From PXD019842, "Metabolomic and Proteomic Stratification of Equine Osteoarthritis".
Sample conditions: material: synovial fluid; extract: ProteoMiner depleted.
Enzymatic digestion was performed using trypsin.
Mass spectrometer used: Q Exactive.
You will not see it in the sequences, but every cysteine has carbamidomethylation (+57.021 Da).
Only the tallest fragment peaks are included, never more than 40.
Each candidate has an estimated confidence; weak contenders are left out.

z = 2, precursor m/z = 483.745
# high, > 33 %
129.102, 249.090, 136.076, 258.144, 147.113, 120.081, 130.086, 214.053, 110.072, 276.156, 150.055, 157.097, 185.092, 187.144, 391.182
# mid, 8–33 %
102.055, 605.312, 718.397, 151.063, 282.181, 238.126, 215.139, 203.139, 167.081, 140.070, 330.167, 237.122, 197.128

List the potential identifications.
TM[+15.9949]ITLDEK, 99%

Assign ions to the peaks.
102.06: imm(E)
129.10: y1-H2O
130.09: y1-NH3
147.11: y1
185.09: b2-CH4SO
249.09: b2
258.14: y2-H2O
276.16: y2
330.17: internal TLD
391.18: y3
605.31: y5
718.40: y6

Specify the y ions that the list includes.
y1, y2, y3, y5 and y6.

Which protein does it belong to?
Mimecan (OGN, F6PVJ6), residues 80 to 87.

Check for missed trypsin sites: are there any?
No site was missed.

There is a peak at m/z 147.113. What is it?
The peak at m/z 147.113 comes from y1, that is, the last residue (K), charge 1+.